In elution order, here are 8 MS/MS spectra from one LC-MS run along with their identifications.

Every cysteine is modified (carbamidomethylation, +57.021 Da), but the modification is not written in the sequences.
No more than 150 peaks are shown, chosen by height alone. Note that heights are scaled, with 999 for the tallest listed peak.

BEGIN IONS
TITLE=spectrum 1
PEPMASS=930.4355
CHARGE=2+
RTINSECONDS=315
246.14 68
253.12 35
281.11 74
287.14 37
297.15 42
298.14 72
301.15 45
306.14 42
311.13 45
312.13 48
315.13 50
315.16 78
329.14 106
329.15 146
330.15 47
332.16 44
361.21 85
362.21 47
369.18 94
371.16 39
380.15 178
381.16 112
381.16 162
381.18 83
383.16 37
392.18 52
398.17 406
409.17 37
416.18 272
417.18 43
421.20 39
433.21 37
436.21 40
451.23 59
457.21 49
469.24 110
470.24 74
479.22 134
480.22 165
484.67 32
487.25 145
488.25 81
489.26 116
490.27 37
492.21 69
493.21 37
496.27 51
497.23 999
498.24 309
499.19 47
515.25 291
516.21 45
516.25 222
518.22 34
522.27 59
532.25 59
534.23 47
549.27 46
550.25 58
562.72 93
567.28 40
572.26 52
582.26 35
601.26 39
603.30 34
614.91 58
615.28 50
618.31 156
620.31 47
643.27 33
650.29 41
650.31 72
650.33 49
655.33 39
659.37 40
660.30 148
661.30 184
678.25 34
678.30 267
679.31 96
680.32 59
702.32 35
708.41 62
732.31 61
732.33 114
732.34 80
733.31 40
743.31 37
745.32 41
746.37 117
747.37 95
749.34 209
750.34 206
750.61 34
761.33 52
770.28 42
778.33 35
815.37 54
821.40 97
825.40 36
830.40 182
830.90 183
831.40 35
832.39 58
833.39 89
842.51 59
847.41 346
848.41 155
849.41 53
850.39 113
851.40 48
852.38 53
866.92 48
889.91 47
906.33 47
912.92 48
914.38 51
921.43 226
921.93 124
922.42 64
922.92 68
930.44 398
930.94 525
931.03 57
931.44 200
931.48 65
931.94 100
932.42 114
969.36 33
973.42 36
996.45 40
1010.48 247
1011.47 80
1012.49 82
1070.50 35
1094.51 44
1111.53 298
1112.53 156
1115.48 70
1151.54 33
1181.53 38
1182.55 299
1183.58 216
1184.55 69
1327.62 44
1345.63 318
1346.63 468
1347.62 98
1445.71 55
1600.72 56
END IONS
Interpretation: EAQSVYATYTQEQVDK - 99%
Fragment assignments: 361.21: y3, 489.26: y4, 618.31: y5, 746.37: y6, 847.41: y7, 1010.48: y8, 1111.53: y9, 1182.55: y10, 1345.63: y11, 830.40: y14++, 329.15: b3, 416.18: b4, 515.25: b5, 678.30: b6, 749.34: b7, 850.39: b8, 1094.51: y9-NH3, 1327.62: y11-H2O, 821.40: y14-H2O++, 311.13: b3-H2O, 398.17: b4-H2O, 497.23: b5-H2O, 660.30: b6-H2O, 732.31: b7-NH3, 832.39: b8-H2O, 996.45: b9-NH3, 301.15: a3, 487.25: a5, 650.31: a6, 921.43: parent-H2O++, 930.44: parent++, 330.15: b3 isotope, 417.18: b4 isotope, 488.25: a5 isotope, 490.27: y4 isotope, 679.31: b6 isotope, 680.32: b6 2nd isotope, 733.31: b7-NH3 isotope, 747.37: y6 isotope, 750.34: b7 isotope, 830.90: y14++ isotope, 831.40: y14++ 2nd isotope, 848.41: y7 isotope, 849.41: y7 2nd isotope, 851.40: b8 isotope, 921.93: parent-H2O++ isotope, 922.42: parent-H2O++ 2nd isotope, 922.92: parent-H2O++ 3rd isotope, 930.94: parent++ isotope, 931.44: parent++ 2nd isotope, 931.94: parent++ 3rd isotope, 1112.53: y9 isotope, 1346.63: y11 isotope

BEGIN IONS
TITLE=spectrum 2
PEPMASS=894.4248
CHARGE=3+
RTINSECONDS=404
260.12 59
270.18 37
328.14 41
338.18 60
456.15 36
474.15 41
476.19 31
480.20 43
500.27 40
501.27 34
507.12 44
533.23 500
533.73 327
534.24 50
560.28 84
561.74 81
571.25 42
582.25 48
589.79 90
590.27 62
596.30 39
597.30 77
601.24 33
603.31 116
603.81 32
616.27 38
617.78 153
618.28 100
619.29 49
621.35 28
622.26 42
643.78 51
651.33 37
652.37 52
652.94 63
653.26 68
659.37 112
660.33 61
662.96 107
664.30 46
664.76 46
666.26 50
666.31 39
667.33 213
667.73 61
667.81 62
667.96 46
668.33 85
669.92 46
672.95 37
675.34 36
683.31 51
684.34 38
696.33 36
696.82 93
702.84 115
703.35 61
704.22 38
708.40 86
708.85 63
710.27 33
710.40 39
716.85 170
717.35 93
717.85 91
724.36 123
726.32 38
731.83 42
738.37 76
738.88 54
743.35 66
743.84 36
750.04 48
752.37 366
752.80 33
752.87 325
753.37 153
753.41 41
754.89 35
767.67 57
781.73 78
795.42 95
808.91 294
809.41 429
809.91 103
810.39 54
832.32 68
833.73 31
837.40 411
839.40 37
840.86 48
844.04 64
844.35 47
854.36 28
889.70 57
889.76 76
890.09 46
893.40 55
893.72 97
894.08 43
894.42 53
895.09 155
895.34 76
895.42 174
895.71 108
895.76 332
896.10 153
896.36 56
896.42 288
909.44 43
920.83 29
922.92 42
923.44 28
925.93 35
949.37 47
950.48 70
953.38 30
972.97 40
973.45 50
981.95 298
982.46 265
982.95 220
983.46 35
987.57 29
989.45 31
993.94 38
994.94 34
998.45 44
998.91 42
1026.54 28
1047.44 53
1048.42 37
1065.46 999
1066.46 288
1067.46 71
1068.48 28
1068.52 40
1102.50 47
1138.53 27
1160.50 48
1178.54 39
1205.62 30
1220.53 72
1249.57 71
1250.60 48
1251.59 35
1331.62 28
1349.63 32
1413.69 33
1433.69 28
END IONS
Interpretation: YSSKEEIPDNAVVAIPNDGTNEYR - 90%
Fragment assignments: 854.36: y7, 1065.46: y9, 533.23: y9++, 1178.54: y10, 1249.57: y11, 724.36: y13++, 837.40: b7, 617.78: b11++, 716.85: b13++, 752.37: b14++, 808.91: b15++, 664.30: y5-H2O, 1047.44: y9-H2O, 1048.42: y9-NH3, 1331.62: y12-NH3, 666.31: y12-NH3++, 1250.60: y23-H2O++, 743.35: b14-H2O++, 894.42: parent+++, 270.18: int. AVV, 500.27: int. KEEI, 596.30: int. PDNAVV, 533.73: y9++ isotope, 618.28: b11++ isotope, 717.35: b13++ isotope, 717.85: b13++ 2nd isotope, 752.87: b14++ isotope, 753.37: b14++ 2nd isotope, 809.41: b15++ isotope, 809.91: b15++ 2nd isotope, 1066.46: y9 isotope, 1067.46: y9 2nd isotope

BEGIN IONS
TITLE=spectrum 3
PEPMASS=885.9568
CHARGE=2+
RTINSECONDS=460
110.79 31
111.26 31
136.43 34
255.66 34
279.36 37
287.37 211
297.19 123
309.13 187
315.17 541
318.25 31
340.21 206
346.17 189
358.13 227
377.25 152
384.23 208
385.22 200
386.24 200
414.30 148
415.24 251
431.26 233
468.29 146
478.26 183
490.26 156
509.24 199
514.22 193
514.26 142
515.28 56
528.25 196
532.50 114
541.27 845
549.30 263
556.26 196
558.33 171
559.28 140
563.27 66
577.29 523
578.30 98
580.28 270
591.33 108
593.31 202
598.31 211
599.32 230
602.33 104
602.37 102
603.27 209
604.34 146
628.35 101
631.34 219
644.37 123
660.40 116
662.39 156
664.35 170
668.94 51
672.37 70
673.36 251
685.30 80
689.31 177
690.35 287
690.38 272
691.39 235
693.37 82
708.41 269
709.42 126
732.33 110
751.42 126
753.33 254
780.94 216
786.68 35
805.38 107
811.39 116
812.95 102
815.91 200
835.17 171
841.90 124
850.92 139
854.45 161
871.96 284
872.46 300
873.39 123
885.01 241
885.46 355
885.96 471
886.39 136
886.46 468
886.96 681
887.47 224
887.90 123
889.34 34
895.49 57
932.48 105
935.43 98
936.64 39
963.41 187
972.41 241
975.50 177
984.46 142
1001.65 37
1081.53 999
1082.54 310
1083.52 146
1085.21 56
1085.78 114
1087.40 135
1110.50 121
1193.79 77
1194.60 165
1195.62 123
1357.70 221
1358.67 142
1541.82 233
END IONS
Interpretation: SLNVYLPYGYDPNKK - 90%
Fragment assignments: 984.46: y8, 1081.53: y9, 541.27: y9++, 1194.60: y10, 1357.70: y11, 315.17: b3, 577.29: b5, 690.38: b6, 468.29: y4-H2O, 559.28: b5-H2O, 672.37: b6-H2O, 673.36: b6-NH3, 932.48: b8-H2O, 549.30: a5, 662.39: a6, 578.30: b5 isotope, 691.39: b6 isotope, 1082.54: y9 isotope, 1195.62: y10 isotope

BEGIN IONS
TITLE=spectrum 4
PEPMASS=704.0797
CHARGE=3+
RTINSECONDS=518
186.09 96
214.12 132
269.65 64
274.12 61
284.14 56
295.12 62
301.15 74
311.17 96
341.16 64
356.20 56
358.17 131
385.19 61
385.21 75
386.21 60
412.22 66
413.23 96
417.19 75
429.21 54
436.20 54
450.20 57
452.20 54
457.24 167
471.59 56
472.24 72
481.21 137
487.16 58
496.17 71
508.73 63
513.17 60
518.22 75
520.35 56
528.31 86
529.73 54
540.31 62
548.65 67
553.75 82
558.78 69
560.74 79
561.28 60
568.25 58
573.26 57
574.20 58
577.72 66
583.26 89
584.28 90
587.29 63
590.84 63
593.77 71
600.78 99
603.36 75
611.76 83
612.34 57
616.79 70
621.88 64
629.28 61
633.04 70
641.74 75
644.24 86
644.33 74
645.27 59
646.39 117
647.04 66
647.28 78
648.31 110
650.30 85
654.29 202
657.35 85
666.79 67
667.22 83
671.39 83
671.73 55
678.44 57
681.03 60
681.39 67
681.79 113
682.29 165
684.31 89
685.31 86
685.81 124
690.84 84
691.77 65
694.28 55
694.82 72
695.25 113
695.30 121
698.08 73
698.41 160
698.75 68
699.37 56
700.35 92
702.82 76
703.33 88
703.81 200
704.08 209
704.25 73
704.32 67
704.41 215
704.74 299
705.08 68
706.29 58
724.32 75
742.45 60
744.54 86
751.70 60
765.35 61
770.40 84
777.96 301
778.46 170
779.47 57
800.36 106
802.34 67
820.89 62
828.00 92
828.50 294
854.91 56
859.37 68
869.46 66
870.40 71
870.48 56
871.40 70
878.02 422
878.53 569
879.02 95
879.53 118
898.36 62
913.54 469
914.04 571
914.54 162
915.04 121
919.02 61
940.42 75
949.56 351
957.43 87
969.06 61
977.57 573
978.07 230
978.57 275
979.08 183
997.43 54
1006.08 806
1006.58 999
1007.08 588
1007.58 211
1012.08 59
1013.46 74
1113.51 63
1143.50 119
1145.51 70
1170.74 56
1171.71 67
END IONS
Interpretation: VGGAATVAELAPKPAKELFLK - 90%
Fragment assignments: 520.35: y4, 1170.74: y10, 742.45: y13++, 777.96: y14++, 878.02: y16++, 913.54: y17++, 633.04: y18+++, 977.57: y19++, 1006.08: y20++, 214.12: b3, 356.20: b5, 457.24: b6, 869.46: b10, 969.06: y19-NH3++, 698.08: parent-H2O+++, 698.41: parent-NH3+++, 704.08: parent+++, 301.15: int. GAAT, 704.41: parent+++ isotope, 704.74: parent+++ 2nd isotope, 705.08: parent+++ 3rd isotope, 778.46: y14++ isotope, 878.53: y16++ isotope, 914.04: y17++ isotope, 914.54: y17++ 2nd isotope, 915.04: y17++ 3rd isotope, 978.07: y19++ isotope, 978.57: y19++ 2nd isotope, 979.08: y19++ 3rd isotope, 1006.58: y20++ isotope, 1007.08: y20++ 2nd isotope, 1007.58: y20++ 3rd isotope

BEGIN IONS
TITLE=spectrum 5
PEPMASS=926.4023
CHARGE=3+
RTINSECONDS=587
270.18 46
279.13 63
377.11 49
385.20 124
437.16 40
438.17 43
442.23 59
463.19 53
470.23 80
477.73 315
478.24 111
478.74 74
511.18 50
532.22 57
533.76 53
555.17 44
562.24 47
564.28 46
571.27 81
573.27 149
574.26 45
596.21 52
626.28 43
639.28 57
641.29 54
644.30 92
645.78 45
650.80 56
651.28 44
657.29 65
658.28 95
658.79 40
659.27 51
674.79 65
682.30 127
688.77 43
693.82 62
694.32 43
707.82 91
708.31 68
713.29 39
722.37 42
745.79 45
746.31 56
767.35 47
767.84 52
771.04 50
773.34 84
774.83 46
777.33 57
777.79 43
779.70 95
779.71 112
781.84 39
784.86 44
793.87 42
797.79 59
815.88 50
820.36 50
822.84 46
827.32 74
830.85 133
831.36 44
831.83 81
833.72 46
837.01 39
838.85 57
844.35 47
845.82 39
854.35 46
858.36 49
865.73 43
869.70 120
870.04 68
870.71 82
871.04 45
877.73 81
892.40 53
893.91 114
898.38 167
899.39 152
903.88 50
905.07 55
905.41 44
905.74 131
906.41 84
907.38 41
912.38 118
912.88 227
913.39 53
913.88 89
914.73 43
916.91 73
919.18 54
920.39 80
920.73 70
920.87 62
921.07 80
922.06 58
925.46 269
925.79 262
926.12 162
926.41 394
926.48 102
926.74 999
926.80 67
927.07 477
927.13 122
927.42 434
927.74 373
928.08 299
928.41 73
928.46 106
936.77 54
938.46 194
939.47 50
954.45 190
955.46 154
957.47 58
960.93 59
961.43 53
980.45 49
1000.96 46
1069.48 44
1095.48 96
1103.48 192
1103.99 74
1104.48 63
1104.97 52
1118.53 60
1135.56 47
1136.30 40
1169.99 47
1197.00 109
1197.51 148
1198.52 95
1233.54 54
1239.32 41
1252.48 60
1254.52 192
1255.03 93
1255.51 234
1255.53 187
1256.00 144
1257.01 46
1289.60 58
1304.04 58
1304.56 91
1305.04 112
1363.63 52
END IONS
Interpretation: GLVDGMGM(ox)QSHWVMDYPSISM(ox)FEK - 85%; or GLVDGM(ox)GMQSHWVMDYPSISM(ox)FEK - 5%
The doubt is over which residue is modified.
Fragment assignments (best match): 657.29: y5, 954.45: y8, 477.73: y8++, 682.30: y11++, 1000.96: y16++, 1197.00: y20++, 1254.52: y21++, 1304.04: y22++, 869.70: y22+++, 270.18: b3, 385.20: b4, 442.23: b5, 573.27: b6, 777.33: b8, 658.28: b12++, 707.82: b13++, 773.34: b14++, 830.85: b15++, 912.38: b16++, 639.28: y5-H2O, 815.88: y13-H2O++, 903.88: b16-NH3++, 1095.48: b20-H2O++, 920.39: parent-H2O+++, 920.73: parent-NH3+++, 926.41: parent+++, 511.18: int. SM(ox)FE, 532.22: int. WVMD, 708.31: b13++ isotope, 870.04: y22+++ isotope, 912.88: b16++ isotope, 921.07: parent-NH3+++ isotope, 926.74: parent+++ isotope, 927.07: parent+++ 2nd isotope, 927.42: parent+++ 3rd isotope, 955.46: y8 isotope, 1197.51: y20++ isotope, 1255.03: y21++ isotope, 1255.53: y21++ 2nd isotope

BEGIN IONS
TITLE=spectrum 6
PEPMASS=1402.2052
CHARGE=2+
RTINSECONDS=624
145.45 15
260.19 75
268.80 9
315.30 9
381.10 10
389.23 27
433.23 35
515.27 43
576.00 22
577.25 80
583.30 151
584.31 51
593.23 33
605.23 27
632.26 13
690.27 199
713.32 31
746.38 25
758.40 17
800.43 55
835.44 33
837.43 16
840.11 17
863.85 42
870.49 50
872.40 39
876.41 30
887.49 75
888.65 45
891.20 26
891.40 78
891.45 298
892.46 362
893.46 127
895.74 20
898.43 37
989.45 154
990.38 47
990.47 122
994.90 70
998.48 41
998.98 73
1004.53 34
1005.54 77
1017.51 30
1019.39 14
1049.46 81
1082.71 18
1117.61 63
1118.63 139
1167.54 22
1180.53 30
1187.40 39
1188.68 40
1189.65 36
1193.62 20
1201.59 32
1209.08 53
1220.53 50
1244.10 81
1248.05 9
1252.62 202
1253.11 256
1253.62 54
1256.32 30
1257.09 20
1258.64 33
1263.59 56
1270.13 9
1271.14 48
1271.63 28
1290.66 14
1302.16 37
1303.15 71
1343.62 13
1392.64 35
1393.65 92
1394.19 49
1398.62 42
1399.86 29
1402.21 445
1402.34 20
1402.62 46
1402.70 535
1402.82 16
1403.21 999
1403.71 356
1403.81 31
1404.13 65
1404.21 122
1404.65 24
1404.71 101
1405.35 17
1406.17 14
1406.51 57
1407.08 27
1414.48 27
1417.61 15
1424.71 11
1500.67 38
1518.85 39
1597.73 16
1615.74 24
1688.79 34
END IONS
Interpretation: TVVPADYENPEAESIALIGPNSFEIK - 90%
Fragment assignments: 260.19: y2, 891.45: y8, 1004.53: y9, 1117.61: y10, 1188.68: y11, 1252.62: y23++, 1302.16: y24++, 583.30: b6, 746.38: b7, 989.45: b9, 1615.74: b15, 1244.10: y23-NH3++, 1398.62: b13-NH3, 1597.73: b15-H2O, 1402.21: parent++, 690.27: int. PADYEN, 584.31: b6 isotope, 1402.70: parent++ isotope, 1403.21: parent++ 2nd isotope, 1403.71: parent++ 3rd isotope

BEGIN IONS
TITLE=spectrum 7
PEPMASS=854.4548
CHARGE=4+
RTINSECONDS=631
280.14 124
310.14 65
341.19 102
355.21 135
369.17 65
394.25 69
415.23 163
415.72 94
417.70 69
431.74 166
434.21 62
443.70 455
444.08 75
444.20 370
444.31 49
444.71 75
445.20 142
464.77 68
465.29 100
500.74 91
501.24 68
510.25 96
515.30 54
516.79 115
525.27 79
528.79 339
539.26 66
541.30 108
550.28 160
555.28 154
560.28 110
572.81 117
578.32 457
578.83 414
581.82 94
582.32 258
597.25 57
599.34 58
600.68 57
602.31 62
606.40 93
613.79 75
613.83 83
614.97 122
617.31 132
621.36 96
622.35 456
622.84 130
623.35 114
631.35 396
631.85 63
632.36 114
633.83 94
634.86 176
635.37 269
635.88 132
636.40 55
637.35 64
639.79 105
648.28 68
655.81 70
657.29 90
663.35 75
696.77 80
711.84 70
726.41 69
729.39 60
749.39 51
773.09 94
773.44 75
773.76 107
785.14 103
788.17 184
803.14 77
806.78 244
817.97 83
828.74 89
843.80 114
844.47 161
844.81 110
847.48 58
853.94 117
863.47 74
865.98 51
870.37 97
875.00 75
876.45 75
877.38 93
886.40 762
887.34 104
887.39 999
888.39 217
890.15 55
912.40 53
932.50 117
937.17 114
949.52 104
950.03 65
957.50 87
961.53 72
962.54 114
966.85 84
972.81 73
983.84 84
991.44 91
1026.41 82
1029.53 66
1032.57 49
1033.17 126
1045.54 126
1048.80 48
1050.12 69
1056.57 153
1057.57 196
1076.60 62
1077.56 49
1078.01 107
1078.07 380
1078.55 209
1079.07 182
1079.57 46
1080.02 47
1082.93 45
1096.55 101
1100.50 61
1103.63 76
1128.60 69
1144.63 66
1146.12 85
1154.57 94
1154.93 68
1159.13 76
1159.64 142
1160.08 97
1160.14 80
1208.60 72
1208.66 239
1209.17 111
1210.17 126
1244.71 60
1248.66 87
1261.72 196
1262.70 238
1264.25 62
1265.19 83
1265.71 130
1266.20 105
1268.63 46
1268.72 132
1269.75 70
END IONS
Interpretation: AKPAFYAIVNSVPPLPTEPPVQVIPGDVNGDGR - 90%
Fragment assignments: 617.31: y6, 886.40: y9, 443.70: y9++, 663.35: y13++, 1077.56: y21++, 515.30: b5, 749.39: b7, 431.74: b8++, 581.82: b11++, 1261.72: b12, 631.35: b12++, 1159.13: b22++, 1208.66: b23++, 1265.19: b24++, 1208.60: y12-H2O, 1268.63: y25-NH3++, 844.47: b8-H2O, 1057.57: b10-H2O, 1144.63: b11-H2O, 572.81: b11-H2O++, 622.35: b12-H2O++, 875.00: b17-H2O++, 369.17: int. PGDV, 444.20: y9++ isotope, 444.71: y9++ 2nd isotope, 622.84: b12-H2O++ isotope, 631.85: b12++ isotope, 1159.64: b22++ isotope, 1160.14: b22++ 2nd isotope, 1209.17: b23++ isotope

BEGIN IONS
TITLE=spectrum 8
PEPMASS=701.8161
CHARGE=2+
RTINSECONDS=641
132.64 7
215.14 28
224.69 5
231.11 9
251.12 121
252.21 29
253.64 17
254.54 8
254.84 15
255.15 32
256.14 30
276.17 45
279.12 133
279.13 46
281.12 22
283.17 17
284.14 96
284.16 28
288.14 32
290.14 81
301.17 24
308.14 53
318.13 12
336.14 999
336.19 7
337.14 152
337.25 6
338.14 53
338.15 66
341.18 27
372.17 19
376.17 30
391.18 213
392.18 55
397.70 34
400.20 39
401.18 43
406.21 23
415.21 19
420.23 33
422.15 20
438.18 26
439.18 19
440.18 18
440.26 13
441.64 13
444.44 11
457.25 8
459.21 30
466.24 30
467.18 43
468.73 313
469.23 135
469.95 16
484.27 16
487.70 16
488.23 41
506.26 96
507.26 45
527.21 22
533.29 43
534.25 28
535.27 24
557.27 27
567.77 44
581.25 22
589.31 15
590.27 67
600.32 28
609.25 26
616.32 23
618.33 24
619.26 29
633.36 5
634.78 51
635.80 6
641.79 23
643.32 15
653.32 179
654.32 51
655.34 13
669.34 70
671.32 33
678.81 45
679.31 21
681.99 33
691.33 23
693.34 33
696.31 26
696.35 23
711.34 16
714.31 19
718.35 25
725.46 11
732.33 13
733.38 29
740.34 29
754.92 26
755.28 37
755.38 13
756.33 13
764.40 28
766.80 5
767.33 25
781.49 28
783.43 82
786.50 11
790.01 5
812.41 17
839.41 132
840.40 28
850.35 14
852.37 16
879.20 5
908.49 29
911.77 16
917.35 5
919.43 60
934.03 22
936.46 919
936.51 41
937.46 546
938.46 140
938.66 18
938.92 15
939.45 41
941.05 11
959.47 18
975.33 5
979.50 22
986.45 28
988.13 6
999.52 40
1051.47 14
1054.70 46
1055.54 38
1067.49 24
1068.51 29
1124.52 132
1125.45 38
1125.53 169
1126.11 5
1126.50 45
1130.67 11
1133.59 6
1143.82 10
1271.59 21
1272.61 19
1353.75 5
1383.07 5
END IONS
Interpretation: MFGMPWFTETR - 99%
Fragment assignments: 276.17: y2, 506.26: y4, 653.32: y5, 839.41: y6, 936.46: y7, 468.73: y7++, 1067.49: y8, 534.25: y8++, 1124.52: y9, 1271.59: y10, 279.12: b2, 336.14: b3, 467.18: b4, 919.43: y7-NH3, 318.13: b3-H2O, 251.12: a2, 308.14: a3, 256.14: int. PW-CO, 284.14: int. PW, 337.14: b3 isotope, 338.15: b3 2nd isotope, 469.23: y7++ isotope, 507.26: y4 isotope, 654.32: y5 isotope, 937.46: y7 isotope, 938.46: y7 2nd isotope, 939.45: y7 3rd isotope, 1125.53: y9 isotope

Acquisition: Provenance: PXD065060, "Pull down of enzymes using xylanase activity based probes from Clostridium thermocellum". Sample: Acetivibrio thermocellus DSM 2360. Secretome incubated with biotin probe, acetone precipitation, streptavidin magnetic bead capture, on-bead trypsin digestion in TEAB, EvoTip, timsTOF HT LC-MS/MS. The protease here was trypsin. Mass spectrometer used: timsTOF HT.